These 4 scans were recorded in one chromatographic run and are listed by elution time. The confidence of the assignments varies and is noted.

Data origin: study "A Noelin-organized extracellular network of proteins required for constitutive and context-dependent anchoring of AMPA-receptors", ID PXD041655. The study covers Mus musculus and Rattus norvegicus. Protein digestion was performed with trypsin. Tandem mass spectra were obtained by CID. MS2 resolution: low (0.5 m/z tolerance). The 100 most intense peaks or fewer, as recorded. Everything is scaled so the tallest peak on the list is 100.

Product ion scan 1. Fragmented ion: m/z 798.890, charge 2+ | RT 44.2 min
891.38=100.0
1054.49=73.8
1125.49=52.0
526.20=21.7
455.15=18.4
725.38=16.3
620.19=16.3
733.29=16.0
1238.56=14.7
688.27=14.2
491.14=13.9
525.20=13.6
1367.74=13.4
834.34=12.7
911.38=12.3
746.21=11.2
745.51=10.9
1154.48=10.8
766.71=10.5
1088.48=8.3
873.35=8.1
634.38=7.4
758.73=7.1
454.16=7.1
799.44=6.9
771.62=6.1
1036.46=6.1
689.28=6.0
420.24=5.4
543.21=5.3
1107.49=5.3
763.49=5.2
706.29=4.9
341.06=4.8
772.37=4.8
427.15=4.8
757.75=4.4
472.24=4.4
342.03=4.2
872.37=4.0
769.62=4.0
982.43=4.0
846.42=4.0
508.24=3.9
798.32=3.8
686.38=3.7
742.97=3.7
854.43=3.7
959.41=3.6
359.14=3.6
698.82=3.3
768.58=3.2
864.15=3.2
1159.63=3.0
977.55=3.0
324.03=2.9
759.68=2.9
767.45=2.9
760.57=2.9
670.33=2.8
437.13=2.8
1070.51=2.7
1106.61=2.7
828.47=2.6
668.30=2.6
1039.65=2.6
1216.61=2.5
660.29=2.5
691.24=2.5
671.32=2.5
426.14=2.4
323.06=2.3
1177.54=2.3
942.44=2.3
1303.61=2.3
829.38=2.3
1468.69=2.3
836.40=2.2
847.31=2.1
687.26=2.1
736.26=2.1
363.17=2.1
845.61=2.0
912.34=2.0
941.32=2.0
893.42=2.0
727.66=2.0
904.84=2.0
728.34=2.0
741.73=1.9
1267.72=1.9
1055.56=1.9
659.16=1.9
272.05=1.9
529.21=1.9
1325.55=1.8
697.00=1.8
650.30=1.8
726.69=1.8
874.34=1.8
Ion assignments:
341.06,b3-H2O
359.14,b3
363.17,y3
420.24,y4
454.16,b4-H2O
455.15,b4-NH3
472.24,b4
491.14,y5
525.20,b5-H2O
526.20,b5-NH3
543.21,b5
620.19,y6
688.27,b6-H2O
706.29,b6
733.29,y7
746.21,b7-NH3
834.34,y8
836.40,a8
846.42,b8-H2O
873.35,y9-H2O
891.38,y9
959.41,b9-H2O
977.55,b9
1036.46,y10-H2O
1054.49,y10
1055.56,y10 isotope
1088.48,b10-H2O
1106.61,b10
1107.49,y11-H2O
1125.49,y11
1177.54,b11
1216.61,b12-H2O
1238.56,y12
1303.61,b13-H2O
1367.74,y13
1468.69,y14
Best candidate: QTEIAYGTLEAGST[Formyl]K
Confidence in the match: 60%
Other candidates: QTEIAYGTLEAGS[Formyl]TK [30%]
The site of the modification is ambiguous.
Observed mass: 1595.765 Da

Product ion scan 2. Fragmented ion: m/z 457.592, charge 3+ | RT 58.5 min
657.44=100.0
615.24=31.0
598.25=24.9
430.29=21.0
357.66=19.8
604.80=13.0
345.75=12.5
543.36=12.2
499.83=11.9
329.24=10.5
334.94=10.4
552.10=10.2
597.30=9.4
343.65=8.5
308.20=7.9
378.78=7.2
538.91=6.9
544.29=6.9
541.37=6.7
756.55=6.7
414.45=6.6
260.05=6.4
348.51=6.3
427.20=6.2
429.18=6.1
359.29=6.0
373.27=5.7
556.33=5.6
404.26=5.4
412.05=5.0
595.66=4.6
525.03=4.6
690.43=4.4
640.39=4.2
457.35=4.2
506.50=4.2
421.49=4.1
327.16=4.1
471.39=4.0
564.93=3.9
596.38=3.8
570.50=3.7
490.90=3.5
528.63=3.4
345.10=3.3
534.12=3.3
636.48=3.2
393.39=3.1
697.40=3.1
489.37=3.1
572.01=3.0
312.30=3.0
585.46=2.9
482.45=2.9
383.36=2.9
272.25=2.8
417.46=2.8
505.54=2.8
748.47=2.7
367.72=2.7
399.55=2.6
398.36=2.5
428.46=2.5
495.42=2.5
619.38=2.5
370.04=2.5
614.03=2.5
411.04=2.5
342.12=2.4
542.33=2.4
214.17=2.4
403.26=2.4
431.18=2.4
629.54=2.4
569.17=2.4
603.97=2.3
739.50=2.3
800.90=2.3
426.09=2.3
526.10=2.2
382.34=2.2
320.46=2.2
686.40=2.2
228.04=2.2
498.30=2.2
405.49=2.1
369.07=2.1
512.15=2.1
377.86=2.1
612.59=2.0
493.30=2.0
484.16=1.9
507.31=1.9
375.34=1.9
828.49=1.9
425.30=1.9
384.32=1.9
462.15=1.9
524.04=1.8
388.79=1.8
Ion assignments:
260.05,b3
329.24,y6^2
357.66,b8^2
359.29,y3
430.29,y4
431.18,y4 isotope
499.83,y10^2
543.36,y5
597.30,b7-H2O
598.25,b7-NH3
604.80,y12-H2O^2
615.24,b7
657.44,y6
756.55,y7
Best candidate: GSS[Formyl]LGNAVNLAVLK
Confidence in the match: 40%
Other candidates: GS[Formyl]SLGNAVNLAVLK [15%]; [Formyl]-GSSLGNAVNLAVLK [10%]
The site of the modification is ambiguous.
Observed mass: 1369.754 Da

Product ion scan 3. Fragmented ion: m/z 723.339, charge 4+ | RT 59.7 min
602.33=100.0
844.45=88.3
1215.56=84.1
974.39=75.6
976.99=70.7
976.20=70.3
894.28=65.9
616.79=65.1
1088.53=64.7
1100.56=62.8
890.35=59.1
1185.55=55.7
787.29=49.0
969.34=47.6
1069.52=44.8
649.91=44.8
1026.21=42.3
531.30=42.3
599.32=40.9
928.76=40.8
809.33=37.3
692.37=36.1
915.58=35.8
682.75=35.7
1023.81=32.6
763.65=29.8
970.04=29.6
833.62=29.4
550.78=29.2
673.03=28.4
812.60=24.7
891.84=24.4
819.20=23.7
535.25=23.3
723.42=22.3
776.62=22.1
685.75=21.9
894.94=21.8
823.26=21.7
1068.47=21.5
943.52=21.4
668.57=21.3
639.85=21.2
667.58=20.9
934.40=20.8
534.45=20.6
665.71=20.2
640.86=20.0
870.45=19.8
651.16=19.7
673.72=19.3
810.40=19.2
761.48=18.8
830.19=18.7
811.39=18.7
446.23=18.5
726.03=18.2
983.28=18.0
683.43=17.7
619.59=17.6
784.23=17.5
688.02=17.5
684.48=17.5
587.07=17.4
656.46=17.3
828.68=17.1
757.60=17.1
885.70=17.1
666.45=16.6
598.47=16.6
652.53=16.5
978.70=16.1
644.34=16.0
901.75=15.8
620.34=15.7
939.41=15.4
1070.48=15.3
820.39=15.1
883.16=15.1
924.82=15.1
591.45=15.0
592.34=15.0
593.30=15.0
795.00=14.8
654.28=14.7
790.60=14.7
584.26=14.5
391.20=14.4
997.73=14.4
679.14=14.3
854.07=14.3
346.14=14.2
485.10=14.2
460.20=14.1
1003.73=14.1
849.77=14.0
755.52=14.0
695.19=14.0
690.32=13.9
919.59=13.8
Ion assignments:
460.20,y4
531.30,y5
602.33,y6
784.23,b13^2
844.45,y8
890.35,b8
894.28,b15^2
943.52,y9
974.39,b16^2
1023.81,b17^2
1088.53,b18^2
Best candidate: KN[Deamidated]ANQFEGNDRYEGYC[Carbamidomethyl]VELAAEIAK
Confidence in the match: 40%
Other candidates: KNAN[Deamidated]QFEGNDRYEGYC[Carbamidomethyl]VELAAEIAK [35%]; KNANQ[Deamidated]FEGNDRYEGYC[Carbamidomethyl]VELAAEIAK [15%]
The site of the modification is ambiguous.
Observed mass: 2889.327 Da

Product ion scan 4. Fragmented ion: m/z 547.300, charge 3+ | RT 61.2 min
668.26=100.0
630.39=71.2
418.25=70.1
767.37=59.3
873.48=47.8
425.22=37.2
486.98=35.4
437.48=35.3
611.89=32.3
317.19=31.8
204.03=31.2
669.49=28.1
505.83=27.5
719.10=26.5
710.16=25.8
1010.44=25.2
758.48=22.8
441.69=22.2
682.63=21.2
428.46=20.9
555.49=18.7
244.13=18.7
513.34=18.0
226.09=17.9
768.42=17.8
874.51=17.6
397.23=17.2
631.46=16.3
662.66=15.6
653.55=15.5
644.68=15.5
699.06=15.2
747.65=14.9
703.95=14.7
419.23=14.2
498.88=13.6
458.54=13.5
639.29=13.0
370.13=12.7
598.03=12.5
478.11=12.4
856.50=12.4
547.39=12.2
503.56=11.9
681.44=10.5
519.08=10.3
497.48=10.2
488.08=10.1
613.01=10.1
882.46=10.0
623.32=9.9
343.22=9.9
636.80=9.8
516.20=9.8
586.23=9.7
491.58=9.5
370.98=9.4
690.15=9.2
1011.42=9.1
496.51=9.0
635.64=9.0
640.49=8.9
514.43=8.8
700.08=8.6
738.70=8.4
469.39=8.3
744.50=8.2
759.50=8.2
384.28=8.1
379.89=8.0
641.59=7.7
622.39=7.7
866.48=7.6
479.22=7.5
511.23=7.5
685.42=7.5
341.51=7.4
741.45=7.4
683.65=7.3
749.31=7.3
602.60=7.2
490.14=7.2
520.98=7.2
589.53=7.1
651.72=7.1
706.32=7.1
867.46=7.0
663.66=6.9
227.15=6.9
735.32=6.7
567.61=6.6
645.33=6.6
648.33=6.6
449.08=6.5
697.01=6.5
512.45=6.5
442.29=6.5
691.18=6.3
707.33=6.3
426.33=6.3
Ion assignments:
204.03,y2
226.09,b2-H2O
244.13,b2
317.19,y3
343.22,b3
379.89,y7^2
384.28,b7^2
418.25,y4
419.23,y4 isotope
437.48,y8^2
441.69,b8^2
486.98,y9^2
505.83,b9^2
513.34,y5-H2O
555.49,b10^2
611.89,b11^2
630.39,y6
631.46,y6 isotope
668.26,b6
699.06,y13^2
719.10,b13^2
741.45,y7-NH3
747.65,b14^2
758.48,y7
759.50,y7 isotope
767.37,b7
768.42,b7 isotope
873.48,y8
874.51,y8 isotope
882.46,b8
1010.44,b9
1011.42,b9 isotope
Best candidate: DKVN[Ammonia-loss]DIVDQVITIGK
Confidence in the match: 70%
Observed mass: 1638.878 Da